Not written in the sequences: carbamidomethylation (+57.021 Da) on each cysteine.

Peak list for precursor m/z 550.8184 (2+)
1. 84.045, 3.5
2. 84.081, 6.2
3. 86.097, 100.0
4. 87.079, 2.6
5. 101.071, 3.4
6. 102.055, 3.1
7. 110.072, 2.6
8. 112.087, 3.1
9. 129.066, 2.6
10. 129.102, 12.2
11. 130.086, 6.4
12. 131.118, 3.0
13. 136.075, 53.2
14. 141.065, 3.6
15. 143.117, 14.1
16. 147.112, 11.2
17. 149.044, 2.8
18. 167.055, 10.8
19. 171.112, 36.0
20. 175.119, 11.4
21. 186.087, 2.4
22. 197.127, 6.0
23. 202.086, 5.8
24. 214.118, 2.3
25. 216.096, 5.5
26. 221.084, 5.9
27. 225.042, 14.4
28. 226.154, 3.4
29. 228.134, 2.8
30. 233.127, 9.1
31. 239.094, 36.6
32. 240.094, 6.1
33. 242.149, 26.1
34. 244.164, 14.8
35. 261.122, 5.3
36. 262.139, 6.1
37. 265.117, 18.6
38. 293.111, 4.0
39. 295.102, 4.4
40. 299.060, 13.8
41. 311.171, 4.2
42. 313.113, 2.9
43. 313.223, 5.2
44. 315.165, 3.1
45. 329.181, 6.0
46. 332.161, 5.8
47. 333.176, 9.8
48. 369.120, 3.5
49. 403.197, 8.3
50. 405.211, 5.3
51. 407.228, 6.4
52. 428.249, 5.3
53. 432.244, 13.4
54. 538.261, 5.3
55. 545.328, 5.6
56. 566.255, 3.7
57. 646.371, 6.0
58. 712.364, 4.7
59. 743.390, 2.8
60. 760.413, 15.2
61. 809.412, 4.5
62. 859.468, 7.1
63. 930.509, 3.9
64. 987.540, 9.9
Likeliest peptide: IGAVNTIVADK
Probability: 99%
PTMs: none | Error: -1.3 ppm | Bonds covered: 10 of 10 | Protein match: Shikimate dehydrogenase (NADP(+)) (aroE, A0A0K2G7A2) | Protein positions: 90-100 | Taxon: Nitrospira moscoviensis | Precursor neutral mass: 1099.622 Da
Annotation:
| m/z | ion |
|---|---|
| 84.081 | imm(K-NH3) |
| 86.097 | imm(L/I) |
| 101.071 | internal GA-CO |
| 129.066 | internal GA |
| 129.102 | y1-H2O |
| 130.086 | y1-NH3 |
| 143.117 | a2 |
| 147.112 | y1 |
| 171.112 | b2 |
| 214.118 | internal VN |
| 216.096 | internal NT |
| 228.134 | internal GAV |
| 242.149 | b3 |
| 262.139 | y2 |
| 311.171 | internal NTI-H2O |
| 315.165 | y3-H2O |
| 329.181 | internal NTI |
| 333.176 | y3 |
| 428.249 | internal VNTI |
| 432.244 | y4 |
| 545.328 | y5 |
| 646.371 | y6 |
| 743.390 | y7-NH3 |
| 760.413 | y7 |
| 930.509 | y9 |
| 987.540 | y10 |

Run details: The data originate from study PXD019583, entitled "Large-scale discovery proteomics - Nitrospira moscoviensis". The sample under study is from Nitrospira moscoviensis. Sample details: run type: fraction series; strain: M-1; genome: NZ_CP011801.1; material: cells; medium: NOB mineral salts medium with nitrite; setting: membrane bioreactor, steady state; extract: soluble protein fraction, high pH reversed-phase fractionated; fraction: high pH fraction 3. Enzymatic digestion was performed using trypsin. Which instrument? Q Exactive.